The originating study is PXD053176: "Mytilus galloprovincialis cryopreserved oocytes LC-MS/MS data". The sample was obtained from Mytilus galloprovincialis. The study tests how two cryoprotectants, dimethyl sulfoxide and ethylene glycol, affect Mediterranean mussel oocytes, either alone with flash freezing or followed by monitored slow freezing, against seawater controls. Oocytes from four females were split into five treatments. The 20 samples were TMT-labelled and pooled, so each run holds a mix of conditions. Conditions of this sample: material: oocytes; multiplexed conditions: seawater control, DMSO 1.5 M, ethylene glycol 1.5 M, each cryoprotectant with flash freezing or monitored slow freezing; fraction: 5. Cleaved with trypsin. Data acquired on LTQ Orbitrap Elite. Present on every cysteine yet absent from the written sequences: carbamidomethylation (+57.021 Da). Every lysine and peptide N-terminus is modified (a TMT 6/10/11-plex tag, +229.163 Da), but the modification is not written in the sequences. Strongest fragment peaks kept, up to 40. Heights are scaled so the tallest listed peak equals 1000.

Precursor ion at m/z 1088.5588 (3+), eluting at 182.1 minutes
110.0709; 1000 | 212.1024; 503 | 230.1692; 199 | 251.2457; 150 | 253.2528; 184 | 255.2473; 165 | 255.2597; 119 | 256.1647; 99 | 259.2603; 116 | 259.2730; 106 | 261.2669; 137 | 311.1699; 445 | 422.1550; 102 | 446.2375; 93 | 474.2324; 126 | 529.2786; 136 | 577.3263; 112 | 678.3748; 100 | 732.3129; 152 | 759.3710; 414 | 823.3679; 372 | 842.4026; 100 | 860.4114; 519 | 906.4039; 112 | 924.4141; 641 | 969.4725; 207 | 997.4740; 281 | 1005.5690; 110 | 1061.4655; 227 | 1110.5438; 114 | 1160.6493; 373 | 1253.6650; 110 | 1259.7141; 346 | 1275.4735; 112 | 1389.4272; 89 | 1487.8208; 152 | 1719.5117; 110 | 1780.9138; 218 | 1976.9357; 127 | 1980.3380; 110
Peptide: M[Oxidation]TDTETHIPNVYEEVVGVVNITTLTSR
Match confidence: 0.90
Chemical formula: C138[13C]4H232N35[15N]O49S
Error: -1.5 ppm
Explained intensity: 62%
Cleavages seen: 8 of 26
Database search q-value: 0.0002
Neutral mass: 3262.655 Da
Fragment annotation:
110.0709; 1000 (H immonium) | 212.1024; 503 (unassigned) | 230.1692; 199 (cleaved tag) | 251.2457; 150 (unassigned) | 253.2528; 184 (unassigned) | 255.2473; 165 (unassigned) | 255.2597; 119 (unassigned) | 256.1647; 99 (int VVG) | 259.2603; 116 (unassigned) | 259.2730; 106 (unassigned) | 261.2669; 137 (unassigned) | 311.1699; 445 (int PNV) | 422.1550; 102 (int YEE) | 446.2375; 93 (unassigned) | 474.2324; 126 (int PNVY) | 529.2786; 136 (b3-CH4SO+) | 577.3263; 112 (y5+) | 678.3748; 100 (y6+) | 732.3129; 152 (int PNVYEE) | 759.3710; 414 (unassigned) | 823.3679; 372 (b5+) | 842.4026; 100 (unassigned) | 860.4114; 519 (b6-CH4SO+) | 906.4039; 112 (b6-H2O+) | 924.4141; 641 (b6+) | 969.4725; 207 (unassigned) | 997.4740; 281 (b7-CH4SO+) | 1005.5690; 110 (unassigned) | 1061.4655; 227 (b7+) | 1110.5438; 114 (unassigned) | 1160.6493; 373 (y11+) | 1253.6650; 110 (unassigned) | 1259.7141; 346 (y12+) | 1275.4735; 112 (unassigned) | 1389.4272; 89 (unassigned) | 1487.8208; 152 (y14+) | 1719.5117; 110 (unassigned) | 1780.9138; 218 (unassigned) | 1976.9357; 127 (unassigned) | 1980.3380; 110 (unassigned)